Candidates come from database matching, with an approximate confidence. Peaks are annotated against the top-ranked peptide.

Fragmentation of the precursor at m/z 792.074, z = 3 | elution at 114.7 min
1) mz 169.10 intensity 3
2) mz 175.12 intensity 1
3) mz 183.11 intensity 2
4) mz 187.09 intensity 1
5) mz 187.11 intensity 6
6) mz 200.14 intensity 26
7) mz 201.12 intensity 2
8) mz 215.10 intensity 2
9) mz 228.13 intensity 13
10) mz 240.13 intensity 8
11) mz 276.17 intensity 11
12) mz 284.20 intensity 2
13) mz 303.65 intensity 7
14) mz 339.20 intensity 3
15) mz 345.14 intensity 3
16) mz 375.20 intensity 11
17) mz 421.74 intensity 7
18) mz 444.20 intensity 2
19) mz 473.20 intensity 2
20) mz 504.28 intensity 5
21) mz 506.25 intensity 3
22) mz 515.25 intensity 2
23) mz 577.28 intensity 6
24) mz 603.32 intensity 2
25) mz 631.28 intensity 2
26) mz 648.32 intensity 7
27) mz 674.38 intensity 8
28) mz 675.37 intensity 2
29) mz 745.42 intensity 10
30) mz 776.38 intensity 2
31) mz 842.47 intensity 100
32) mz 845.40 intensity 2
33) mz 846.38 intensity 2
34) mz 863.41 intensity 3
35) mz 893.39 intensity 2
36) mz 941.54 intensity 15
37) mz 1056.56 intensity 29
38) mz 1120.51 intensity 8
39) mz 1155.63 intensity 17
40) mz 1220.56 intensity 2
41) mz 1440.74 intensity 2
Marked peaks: 842.47 [y8+], 1056.56 [y10+], 200.14 [a2+], 1155.63 [y11+], 941.54 [y9+], 228.13 [b2+], 375.20 [b3+], 276.17 [y2+], 745.42 [y7+], 674.38 [y6+], 240.13 [int(PAA)], 1120.51 [b11+], 421.74 [y8++], 648.32 [b6+], 577.28 [b5+], 187.11 [int(DV-CO)], 504.28 [y4+], 506.25 [b4+], 169.10 [int(PA)], 863.41 [b8+], 345.14 [int(SAAD)], 339.20 [int(VPAA)], 846.38 [b8-NH3+], 215.10 [int(DV)], 631.28 [b6-NH3+], 776.38 [b7+], 845.40 [b8-H2O+], 175.12 [y1+]
Possible sequences:
#1 NIFMAAQSAADVVDVPAAVVETR - high, 99%
Mods: none
Chemical formula: C103H168N28O34S
Explained intensity: 91%
Bonds covered: 17 of 22
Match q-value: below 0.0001
Measured neutral mass: 2373.200 Da

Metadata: Sample species: Streptococcus mutans serotype C. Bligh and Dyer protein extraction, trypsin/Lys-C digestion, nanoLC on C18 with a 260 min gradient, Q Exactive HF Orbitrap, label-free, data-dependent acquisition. Conditions of this sample: material: cytoplasmic membrane; medium: Terleckyj defined medium; genotype: sfp deletion. Digestion protease: trypsin. The instrument used was Q Exactive HF.